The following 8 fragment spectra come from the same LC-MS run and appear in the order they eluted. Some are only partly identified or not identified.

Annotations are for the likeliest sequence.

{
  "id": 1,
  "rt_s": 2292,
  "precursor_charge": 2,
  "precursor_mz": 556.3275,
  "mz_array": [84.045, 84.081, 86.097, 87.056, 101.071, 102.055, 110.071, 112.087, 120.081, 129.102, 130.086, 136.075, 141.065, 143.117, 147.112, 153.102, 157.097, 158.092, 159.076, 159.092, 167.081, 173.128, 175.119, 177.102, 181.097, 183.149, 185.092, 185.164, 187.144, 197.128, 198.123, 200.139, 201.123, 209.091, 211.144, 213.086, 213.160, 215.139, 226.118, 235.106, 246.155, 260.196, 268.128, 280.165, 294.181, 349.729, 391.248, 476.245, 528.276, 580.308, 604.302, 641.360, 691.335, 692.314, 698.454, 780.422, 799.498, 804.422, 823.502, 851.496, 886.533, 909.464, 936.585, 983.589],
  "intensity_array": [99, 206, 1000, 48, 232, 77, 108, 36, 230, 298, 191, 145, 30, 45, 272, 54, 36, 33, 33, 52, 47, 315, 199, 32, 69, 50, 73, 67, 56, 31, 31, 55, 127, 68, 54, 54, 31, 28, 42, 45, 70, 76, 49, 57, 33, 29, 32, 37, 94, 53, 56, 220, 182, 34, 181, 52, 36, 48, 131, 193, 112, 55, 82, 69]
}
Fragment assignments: y1 175.119, y6 698.454, y6^2 349.729, y7 799.498, y8 886.533, y9 983.589, b2 226.118, y1-NH3 158.092, y7-H2O^2 391.248, a1 101.071, a2 198.123, immonium L/I 86.097, immonium R-NH3 112.087
Potential peptides:
1. (cam)-APSTPLLTVR - likely
Neutral mass: 1110.640 Da

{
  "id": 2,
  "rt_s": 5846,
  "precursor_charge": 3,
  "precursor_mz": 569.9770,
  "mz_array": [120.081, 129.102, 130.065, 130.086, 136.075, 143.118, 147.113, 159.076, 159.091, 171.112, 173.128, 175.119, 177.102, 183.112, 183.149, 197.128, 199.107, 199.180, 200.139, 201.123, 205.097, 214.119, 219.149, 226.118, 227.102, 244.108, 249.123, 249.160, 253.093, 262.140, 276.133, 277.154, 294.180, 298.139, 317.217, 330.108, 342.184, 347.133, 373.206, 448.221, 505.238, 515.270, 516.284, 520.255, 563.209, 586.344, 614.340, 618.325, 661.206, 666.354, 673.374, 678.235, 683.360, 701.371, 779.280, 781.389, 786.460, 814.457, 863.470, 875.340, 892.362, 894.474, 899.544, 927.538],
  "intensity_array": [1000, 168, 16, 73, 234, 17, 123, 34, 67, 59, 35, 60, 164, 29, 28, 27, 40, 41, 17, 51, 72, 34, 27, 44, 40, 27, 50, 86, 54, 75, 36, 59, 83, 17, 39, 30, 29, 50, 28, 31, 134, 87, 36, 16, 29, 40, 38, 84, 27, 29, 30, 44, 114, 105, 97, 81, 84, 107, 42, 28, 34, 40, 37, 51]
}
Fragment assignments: y1 147.113, y2 262.140, y3 448.221, y4 505.238, y5 618.325, y6 781.389, y7 894.474, b4 515.270, b5 614.340, b6 701.371, b7 814.457, b8 927.538, y1-H2O 129.102, y1-NH3 130.086, b6-H2O 683.360, b6-H2O^2 342.184, a5 586.344, a6 673.374, a7 786.460, a8 899.544, int IG-CO 143.118, int IG 171.112, int SL-CO 173.128, int FG-CO 177.102, int SL-H2O 183.112, int SL 201.123, int FG 205.097, int GW 244.108, int LY-CO 249.160, int LY 277.154, int YIGW 520.255, immonium F 120.081, immonium Y 136.075, immonium W 159.091
Potential peptides:
1. (cam)-RPFGVSLLYIGWDK - likely
Neutral mass: 1706.909 Da

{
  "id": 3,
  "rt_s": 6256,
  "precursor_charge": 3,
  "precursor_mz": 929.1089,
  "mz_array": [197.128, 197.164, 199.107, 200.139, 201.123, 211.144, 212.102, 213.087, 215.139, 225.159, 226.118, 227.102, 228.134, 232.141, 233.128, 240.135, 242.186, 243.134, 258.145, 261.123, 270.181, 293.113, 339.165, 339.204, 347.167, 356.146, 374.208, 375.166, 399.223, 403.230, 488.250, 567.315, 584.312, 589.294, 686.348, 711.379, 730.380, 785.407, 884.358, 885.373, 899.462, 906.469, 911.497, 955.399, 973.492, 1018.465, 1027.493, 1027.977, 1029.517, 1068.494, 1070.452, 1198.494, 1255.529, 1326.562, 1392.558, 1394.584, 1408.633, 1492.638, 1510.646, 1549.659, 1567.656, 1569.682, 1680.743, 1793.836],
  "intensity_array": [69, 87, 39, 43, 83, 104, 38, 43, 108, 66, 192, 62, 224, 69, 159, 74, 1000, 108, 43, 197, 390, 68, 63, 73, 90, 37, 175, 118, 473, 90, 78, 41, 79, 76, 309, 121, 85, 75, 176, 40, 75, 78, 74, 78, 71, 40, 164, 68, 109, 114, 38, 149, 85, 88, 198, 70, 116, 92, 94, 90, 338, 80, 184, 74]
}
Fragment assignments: y3 403.230, y18^2 1027.977, b7 730.380, b16 1793.836, y9-H2O 973.492
Potential peptides:
1. QLSEGKSSSSYHTWNTGTEGPFVER with an M+1 precursor - unlikely
Neutral mass: 2784.305 Da (M+1 peak)

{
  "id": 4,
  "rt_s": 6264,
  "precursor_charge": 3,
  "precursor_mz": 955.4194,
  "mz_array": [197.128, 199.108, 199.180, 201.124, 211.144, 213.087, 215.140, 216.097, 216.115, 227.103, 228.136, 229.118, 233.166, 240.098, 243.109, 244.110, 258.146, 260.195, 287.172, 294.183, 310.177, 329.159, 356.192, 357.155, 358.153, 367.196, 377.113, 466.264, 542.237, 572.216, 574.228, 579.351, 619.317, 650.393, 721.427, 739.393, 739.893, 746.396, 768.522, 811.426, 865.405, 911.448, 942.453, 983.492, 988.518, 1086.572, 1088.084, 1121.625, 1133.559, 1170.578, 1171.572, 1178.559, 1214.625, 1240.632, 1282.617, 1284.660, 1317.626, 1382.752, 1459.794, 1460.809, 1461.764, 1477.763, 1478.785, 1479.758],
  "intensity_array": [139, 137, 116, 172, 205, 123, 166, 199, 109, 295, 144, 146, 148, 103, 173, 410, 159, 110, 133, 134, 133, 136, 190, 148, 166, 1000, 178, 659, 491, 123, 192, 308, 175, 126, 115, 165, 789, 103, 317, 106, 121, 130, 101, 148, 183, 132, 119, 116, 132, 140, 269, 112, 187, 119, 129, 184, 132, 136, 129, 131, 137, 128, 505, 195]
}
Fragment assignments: y2 310.177, y3 367.196, y4 466.264, y5 579.351, y6 650.393, y7 721.427, y12 1282.617
Potential peptides:
1. MAGWNAYIDNLM(ox)ADGTC(cam)QDAAIVGYK - likely
2. M(ox)AGWNAYIDNLMADGTC(cam)QDAAIVGYK - unlikely
The peaks do not settle the modification site.
Neutral mass: 2863.236 Da

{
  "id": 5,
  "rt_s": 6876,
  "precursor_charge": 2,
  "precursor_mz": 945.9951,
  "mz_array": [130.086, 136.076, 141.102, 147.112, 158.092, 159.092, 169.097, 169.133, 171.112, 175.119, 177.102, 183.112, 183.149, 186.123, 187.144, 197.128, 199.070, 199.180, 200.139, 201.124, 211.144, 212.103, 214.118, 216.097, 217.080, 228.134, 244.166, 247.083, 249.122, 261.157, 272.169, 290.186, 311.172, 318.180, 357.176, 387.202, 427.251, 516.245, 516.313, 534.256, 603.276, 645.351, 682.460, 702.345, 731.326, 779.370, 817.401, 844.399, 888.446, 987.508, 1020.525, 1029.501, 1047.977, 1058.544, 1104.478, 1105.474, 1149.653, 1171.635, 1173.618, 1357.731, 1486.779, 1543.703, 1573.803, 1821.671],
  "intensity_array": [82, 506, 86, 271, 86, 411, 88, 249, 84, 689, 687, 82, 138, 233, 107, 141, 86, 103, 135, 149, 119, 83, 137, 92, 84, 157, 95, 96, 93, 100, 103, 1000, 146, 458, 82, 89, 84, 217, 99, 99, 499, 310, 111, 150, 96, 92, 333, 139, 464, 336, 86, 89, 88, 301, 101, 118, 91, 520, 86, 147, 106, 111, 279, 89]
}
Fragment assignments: y1 175.119, y4 516.313, y5 645.351, y7 817.401, y8 888.446, y9 987.508, y10 1058.544, y11 1171.635, y13 1357.731, y14 1486.779, y15 1573.803, b2 318.180, b4 534.256, y1-NH3 158.092, b3-H2O 387.202, b4-H2O 516.245, b5-H2O 603.276, b6-H2O 702.345, a1 177.102, a2 290.186, int AV 171.112, int LS-H2O 183.112, int SE-H2O 199.070, int LS 201.124, int SE 217.080, int VAG 228.134
Potential peptides:
1. (cam)-FLSESVLAVAGDEEVIR - likely
Neutral mass: 1889.976 Da

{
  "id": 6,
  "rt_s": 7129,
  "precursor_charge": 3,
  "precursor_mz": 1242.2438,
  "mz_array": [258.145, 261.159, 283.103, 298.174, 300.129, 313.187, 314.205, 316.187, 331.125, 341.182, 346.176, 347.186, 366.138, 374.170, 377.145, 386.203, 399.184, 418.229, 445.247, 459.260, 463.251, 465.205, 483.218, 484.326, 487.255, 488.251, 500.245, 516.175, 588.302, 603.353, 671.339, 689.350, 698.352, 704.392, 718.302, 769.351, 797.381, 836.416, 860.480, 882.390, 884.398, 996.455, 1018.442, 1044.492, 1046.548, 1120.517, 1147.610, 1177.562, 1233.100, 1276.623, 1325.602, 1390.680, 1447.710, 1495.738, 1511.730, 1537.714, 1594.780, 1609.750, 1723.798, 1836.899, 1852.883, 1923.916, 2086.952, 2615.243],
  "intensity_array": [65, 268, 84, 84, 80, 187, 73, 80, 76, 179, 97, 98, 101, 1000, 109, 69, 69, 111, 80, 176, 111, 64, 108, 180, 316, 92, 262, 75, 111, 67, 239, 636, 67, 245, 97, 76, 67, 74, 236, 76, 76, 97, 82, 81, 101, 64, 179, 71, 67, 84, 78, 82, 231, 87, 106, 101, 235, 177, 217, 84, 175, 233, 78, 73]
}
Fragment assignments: y3 347.186, y4 418.229, y5 603.353, y6 704.392, y8 860.480, y9 1046.548, y10 1147.610, y12 1390.680, y13 1447.710, y14 1594.780, y15 1723.798, y16 1852.883, y17 1923.916, y18 2086.952, b8 882.390, y2-H2O 258.145, b4-H2O 341.182, b5-H2O 488.251, b7-NH3 718.302, int TND 331.125, int FDN 377.145
Potential peptides:
1. SGTIFDNFLITNDEAYAEEFGNETWGVTK(cam)AAEK - possible
Neutral mass: 3723.710 Da

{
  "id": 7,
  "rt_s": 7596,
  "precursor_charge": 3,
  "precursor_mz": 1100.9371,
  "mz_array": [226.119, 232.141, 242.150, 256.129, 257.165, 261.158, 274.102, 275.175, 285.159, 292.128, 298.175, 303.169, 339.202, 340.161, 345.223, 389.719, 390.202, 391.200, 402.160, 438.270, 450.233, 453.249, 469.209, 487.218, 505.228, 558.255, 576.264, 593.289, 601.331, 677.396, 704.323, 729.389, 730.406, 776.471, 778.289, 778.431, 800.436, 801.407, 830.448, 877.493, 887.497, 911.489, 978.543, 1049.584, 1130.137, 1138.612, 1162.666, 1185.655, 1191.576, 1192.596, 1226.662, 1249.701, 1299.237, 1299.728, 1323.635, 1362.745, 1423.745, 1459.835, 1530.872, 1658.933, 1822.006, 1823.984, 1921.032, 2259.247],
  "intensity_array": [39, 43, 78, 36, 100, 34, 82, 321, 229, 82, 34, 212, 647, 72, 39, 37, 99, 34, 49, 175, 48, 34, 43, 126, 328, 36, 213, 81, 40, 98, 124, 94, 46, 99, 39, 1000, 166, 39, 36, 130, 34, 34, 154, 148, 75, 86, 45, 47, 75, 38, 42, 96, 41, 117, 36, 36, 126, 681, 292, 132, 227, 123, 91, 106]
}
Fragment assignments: y2 232.141, y3 345.223, y7 778.431, y7^2 389.719, y8 877.493, y9 978.543, y10 1049.584, y11 1162.666, y12 1249.701, y14 1459.835, y15 1530.872, y16 1658.933, y17 1822.006, y21 2259.247, y21^2 1130.137, y24^2 1299.237, b2 303.169, b3 390.202, b4 505.228, b5 576.264, b6 704.323, y22-NH3^2 1185.655, b2-H2O 285.159, b4-H2O 487.218, b5-H2O 558.255, a2 275.175, int QP 226.119, int LQ 242.150, int SDA 274.102, int YQ 292.128, int PLS 298.175, int QPL 339.202, int QVY 391.200, int SDAQ 402.160, int PLQV 438.270, int PLQVY 601.331, int PLQPLQ 677.396, int PLQVYQ 729.389, y24^2 iso1 1299.728
Potential peptides:
1. (ac)-LFSDAQPLQPLQVYQAPLSLATVPHQALGR - probable
Modified residues: acetylation on the N-terminus | Elemental formula: C151H238N40O43 | Share of listed intensity explained: 80% | Bond coverage: 18 of 29 | Neutral mass: 3299.789 Da

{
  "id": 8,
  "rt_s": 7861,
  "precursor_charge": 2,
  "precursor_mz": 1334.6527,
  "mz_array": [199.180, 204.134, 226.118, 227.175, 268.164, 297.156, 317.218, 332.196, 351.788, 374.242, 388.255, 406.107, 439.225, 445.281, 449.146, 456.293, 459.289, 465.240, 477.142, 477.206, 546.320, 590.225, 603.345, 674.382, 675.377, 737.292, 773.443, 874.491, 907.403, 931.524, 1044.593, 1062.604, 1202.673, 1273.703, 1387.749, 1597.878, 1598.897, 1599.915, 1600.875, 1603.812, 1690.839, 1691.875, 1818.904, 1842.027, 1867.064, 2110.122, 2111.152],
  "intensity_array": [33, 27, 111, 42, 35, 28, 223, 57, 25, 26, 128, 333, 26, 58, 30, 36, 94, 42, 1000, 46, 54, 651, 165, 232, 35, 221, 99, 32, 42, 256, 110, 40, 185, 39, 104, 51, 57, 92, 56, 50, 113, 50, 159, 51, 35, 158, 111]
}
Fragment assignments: y3 317.218, y4 388.255, y5 459.289, y6 546.320, y7 603.345, y8 674.382, y9 773.443, y10 874.491, y11 931.524, y12 1044.593, y14 1202.673, y15 1273.703, y16 1387.749, y18 1603.812, y19 1690.839, y21 1818.904, b3 406.107, b4 477.142, b5 590.225, b6 737.292, b8 907.403, a4 449.146, int FAL 332.196, int LFL 374.242, int ALFL 445.281
Potential peptides:
1. C(pyrocam)DFALFLGASSENAGTLGTVAGSAAGLK - likely
Neutral mass: 2667.291 Da

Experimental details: Taxon: Homo sapiens. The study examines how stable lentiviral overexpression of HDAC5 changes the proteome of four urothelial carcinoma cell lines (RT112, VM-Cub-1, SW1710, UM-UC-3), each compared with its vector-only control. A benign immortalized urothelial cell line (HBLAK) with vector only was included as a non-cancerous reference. Sample details: strain: UM-UC-3; material: cultured cells; genotype: HDAC5 overexpression (lentiviral); health: urothelial carcinoma; medium: DMEM GlutaMAX with 10% fetal calf serum. The digestion used trypsin. The instrument was Q Exactive, and the fragmentation method was HCD.